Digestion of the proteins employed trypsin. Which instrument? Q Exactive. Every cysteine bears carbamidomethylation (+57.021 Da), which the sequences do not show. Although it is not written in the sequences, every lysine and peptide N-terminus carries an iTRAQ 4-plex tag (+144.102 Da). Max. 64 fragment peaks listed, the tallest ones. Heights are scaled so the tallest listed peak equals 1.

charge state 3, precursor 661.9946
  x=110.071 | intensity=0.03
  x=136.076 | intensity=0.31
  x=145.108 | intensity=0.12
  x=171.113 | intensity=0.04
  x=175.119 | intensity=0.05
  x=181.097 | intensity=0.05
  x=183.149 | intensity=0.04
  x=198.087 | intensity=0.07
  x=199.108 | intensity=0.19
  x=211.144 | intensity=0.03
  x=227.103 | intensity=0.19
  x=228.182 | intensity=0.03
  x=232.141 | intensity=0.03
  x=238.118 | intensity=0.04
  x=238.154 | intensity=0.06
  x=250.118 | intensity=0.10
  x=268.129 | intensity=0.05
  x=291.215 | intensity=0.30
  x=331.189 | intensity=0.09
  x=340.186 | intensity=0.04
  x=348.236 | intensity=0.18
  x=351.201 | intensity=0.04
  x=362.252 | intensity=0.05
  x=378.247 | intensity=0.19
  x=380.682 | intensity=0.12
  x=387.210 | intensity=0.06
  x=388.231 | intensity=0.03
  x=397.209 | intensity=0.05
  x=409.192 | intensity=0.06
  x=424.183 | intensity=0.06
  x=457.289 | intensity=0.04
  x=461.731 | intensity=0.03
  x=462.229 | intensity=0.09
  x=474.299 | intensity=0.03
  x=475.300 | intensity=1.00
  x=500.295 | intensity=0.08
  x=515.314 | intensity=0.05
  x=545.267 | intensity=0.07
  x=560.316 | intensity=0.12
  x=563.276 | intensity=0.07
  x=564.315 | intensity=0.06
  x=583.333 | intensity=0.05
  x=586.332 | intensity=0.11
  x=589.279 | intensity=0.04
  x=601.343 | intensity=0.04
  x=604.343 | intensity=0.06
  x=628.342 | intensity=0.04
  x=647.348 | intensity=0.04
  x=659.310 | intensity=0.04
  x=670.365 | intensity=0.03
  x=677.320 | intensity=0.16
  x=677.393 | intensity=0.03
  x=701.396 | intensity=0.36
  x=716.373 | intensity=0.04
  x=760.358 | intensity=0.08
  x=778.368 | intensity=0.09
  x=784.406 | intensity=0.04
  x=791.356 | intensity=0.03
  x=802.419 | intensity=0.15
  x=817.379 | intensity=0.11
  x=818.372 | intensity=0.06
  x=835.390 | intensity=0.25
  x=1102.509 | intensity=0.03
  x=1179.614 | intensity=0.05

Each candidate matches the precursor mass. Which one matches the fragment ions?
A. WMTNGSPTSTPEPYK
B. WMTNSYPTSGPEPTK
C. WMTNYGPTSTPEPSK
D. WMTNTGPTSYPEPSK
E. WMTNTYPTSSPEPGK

(D)

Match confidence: very high
Assignments: 291.22 y1; 378.25 y2; 475.30 y3; 238.15 y3^2+; 604.34 y4; 701.40 y5; 351.20 y5^2+; 331.19 b1; 462.23 b2; 563.28 b3; 677.32 b4; 778.37 b5; 835.39 b6; 457.29 y3-18; 586.33 y4-18; 545.27 b3-18; 659.31 b4-18; 760.36 b5-18; 817.38 b6-18; 1102.51 b9-18; 171.11 internal PT-28; 181.10 internal PT-18; 199.11 internal PT; 227.10 internal PE; 136.08 Imm-Y; 145.11 cleaved tag